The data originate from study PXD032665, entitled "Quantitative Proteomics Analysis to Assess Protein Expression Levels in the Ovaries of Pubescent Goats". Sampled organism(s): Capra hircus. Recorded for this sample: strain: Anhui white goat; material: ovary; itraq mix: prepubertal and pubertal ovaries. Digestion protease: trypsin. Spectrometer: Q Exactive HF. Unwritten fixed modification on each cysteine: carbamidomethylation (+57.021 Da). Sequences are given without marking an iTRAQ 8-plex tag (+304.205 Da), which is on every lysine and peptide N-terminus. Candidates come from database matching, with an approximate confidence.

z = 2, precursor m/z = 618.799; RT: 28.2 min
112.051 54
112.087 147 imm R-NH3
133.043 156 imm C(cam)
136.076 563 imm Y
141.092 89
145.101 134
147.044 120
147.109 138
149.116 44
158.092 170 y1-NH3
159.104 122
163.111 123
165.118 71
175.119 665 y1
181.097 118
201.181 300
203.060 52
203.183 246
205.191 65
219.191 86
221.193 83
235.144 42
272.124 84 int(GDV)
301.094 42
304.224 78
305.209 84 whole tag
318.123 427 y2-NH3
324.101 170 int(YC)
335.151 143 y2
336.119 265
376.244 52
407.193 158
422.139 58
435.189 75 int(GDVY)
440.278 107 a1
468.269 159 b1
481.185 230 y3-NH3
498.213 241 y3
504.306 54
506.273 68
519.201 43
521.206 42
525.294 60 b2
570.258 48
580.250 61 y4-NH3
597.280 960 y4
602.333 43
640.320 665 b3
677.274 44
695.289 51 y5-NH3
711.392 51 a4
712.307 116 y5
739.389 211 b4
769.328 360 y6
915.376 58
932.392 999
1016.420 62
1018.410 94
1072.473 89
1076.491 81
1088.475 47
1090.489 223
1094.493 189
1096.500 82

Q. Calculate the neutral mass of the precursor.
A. From (m/z − 1.00728) × 2 we get 1235.583 Da.

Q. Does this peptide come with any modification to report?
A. None to report.

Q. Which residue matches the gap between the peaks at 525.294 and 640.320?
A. The step is 115.026; aspartate (D) has residue mass 115.027 and matches it.

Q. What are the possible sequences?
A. {"YGDVYCR": "firm"}

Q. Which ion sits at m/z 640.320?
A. m/z 640.320 is assigned as b3, that is, the first 3 residues (YGD), charge 1+.